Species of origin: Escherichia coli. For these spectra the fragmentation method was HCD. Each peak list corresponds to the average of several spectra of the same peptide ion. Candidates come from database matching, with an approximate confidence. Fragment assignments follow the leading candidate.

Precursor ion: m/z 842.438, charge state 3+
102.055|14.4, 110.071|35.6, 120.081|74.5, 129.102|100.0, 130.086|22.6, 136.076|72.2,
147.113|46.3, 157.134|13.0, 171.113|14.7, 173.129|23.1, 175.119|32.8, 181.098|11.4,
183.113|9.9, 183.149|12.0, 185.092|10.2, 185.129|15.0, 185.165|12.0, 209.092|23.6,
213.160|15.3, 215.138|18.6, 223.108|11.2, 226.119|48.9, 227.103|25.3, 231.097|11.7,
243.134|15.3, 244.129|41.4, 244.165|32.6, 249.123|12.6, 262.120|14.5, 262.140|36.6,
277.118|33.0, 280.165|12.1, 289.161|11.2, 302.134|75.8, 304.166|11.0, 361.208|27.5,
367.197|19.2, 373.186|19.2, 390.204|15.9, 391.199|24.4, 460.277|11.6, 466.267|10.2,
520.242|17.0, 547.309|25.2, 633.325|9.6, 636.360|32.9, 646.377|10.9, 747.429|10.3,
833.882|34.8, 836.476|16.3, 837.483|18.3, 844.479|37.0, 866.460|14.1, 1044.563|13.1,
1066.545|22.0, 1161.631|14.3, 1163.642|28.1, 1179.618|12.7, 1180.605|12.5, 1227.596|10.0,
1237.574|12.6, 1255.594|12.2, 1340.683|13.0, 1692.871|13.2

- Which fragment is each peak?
  147.113 -> y(1) +K, 262.140 -> y(2) +D, 361.208 -> y(3) +V, 460.277 -> y(4) +V, 547.309 -> y(5) +S, 646.377 -> y(6) +V, 747.429 -> y(7) +T, 844.479 -> y(8) +P, 1044.563 -> y(10) +AE, 1692.871 -> y(16), 244.129 -> b(2) +DK, 391.199 -> b(3) +F, 520.242 -> b(4) +E, 633.325 -> b(5) +I, 1255.594 -> b(11), 129.102 -> y(1)-18, 130.086 -> y(1)-17, 226.119 -> b(2)-18, 227.103 -> b(2)-17, 373.186 -> b(3)-18, 1237.574 -> b(11)-18, 1227.596 -> a(11), 390.204 -> internal FEI, 102.055 -> immonium E, 120.081 -> immonium F

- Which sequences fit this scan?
  1. DKFEIVTPSESILAEPTVSVVDK with a sodium ion in place of a proton (+21.982 Da); the site is not settled - 0.99

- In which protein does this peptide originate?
  Sulfate-binding protein (sbp, P0AG78), residues 225 to 247.

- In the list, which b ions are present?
  b2, b3, b4, b5 and b11.

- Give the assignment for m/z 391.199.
  Peak at m/z 391.199, assigned b(3): the first 3 residues (DKF), charge 1+.

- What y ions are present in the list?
  y1, y2, y3, y4, y5, y6, y7, y8, y10 and y16.